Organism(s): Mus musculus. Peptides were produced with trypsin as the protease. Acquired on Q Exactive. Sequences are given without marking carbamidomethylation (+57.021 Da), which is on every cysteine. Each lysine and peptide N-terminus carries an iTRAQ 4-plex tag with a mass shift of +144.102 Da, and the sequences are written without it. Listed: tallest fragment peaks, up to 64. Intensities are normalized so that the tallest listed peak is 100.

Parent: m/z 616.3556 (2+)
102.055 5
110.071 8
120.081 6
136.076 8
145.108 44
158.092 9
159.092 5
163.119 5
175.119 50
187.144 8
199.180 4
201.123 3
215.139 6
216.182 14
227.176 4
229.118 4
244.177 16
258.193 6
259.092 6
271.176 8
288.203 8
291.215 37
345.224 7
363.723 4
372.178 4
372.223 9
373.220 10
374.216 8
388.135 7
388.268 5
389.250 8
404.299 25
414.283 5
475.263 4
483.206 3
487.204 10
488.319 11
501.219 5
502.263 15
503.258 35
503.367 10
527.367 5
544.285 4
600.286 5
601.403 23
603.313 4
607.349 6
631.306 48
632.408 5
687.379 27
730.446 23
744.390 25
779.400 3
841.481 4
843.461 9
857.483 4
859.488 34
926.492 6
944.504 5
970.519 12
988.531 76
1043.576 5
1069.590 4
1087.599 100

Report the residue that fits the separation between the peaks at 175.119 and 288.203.
gap=113.084; residue=leucine or isoleucine (L/I); residue mass=113.084

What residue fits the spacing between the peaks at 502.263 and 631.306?
The step is 129.043; glutamate (E) has residue mass 129.043 and matches it.

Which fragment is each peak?
175.12 y1 | 288.20 y2 | 389.25 y3 | 488.32 y4 | 601.40 y5 | 730.45 y6 | 859.49 y7 | 988.53 y8 | 244.18 b1 | 373.22 b2 | 502.26 b3 | 631.31 b4 | 744.39 b5 | 843.46 b6 | 944.50 b7 | 158.09 y1-NH3 | 271.18 y2-NH3 | 372.22 y3-NH3 | 841.48 y7-H2O | 970.52 y8-H2O | 926.49 b7-H2O | 216.18 a1 | 345.22 a2 | 603.31 a4 | 607.35 parent-H2O++ | 187.14 internal TL-CO | 201.12 internal VT | 215.14 internal TL | 259.09 internal EE | 372.18 internal EEI | 388.14 internal EEE | 501.22 internal EEEI | 102.06 imm E | 145.11 whole tag

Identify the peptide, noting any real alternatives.
1) VEEEIVTLR (very strong, 99%)

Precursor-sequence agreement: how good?
The deviation from the calculated m/z of 616.3544 is +2.0 ppm.

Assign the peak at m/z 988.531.
m/z 988.531 represents y8, namely the last 8 residues (EEEIVTLR), charge 1+.

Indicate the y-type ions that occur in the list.
y1, y2, y3, y4, y5, y6, y7 and y8.

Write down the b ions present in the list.
b1, b2, b3, b4, b5, b6 and b7.